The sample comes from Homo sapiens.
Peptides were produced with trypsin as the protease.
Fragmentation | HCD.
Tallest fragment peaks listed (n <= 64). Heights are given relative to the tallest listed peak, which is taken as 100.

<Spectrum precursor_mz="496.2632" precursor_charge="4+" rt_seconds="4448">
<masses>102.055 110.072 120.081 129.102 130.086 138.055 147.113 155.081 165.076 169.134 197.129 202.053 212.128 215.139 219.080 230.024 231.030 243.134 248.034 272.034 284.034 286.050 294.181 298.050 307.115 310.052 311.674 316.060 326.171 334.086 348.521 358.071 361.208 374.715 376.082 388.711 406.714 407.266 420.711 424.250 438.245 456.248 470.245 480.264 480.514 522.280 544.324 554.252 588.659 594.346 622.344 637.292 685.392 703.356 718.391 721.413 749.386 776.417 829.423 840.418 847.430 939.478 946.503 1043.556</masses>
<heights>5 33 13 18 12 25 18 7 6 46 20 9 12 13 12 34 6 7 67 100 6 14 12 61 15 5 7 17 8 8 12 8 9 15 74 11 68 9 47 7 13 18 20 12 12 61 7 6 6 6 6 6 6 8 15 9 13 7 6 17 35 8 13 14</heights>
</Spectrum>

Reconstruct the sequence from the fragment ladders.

The precursor sits at m/z 496.2632 with charge 4+, so the neutral mass is 1981.024 Da.

y ions, from the C-terminus, starting at water plus a proton (19.018):
y1 147.113: +128.095 = K
y2 294.181: +147.068 = F
y3 407.266: +113.085 = L/I
y4 544.324: +137.058 = H
y6 718.391: +174.067 = a mass that would fit S + S
y7 847.430: +129.039 = E
y8 946.503: +99.073 = V
y9 1043.556: +97.053 = P
Difference between MH+ and the last y ion: 938.47 = a gap (residues unknown)

b fragments, read from the N-terminus, starting with one proton (1.007):
b2 219.080: +218.073 = perhaps A + M(+15.99), or M + S (order unknown)
b? 703.356: +484.276 = a gap (residues unknown)
b? 840.418: +137.062 = H
b? 939.478: +99.060 = V

Combined: [gap 218.073][gap 484.276]HVPVE[gap 174.067]HLFK. These steps give only the mass of each gap. Any L could be I.

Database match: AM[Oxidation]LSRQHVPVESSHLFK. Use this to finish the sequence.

AM[Oxidation] accounts for the 218.073 gap (calc. 218.073).
LSRQ accounts for the 484.276 gap (calc. 484.276).
SS accounts for the 174.067 gap (calc. 174.064).
Whole peptide: calculated 1981.020 Da, measured 1981.024.

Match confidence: very strong
Assigned peaks: y1 (147.113), y2 (294.181), y3 (407.266), y4 (544.324), y6 (718.391), y7 (847.430), y8 (946.503), y9 (1043.556), y9^2+ (522.280), y9^3+ (348.521), y15^3+ (588.659), b2 (219.080), b6 (703.356), b7 (840.418), b7^2+ (420.711), b8 (939.478), b8^2+ (470.245), y1-18 (129.102), y1-17 (130.086), y7-18 (829.423), b2-64 (155.081), b7-64 (776.417), p-64^4+ (480.264), int(PVE) (326.171), int(PVESSH) (637.292), immonium E (102.055), immonium H (110.072), immonium F (120.081), p-64^4+ isotope (480.514)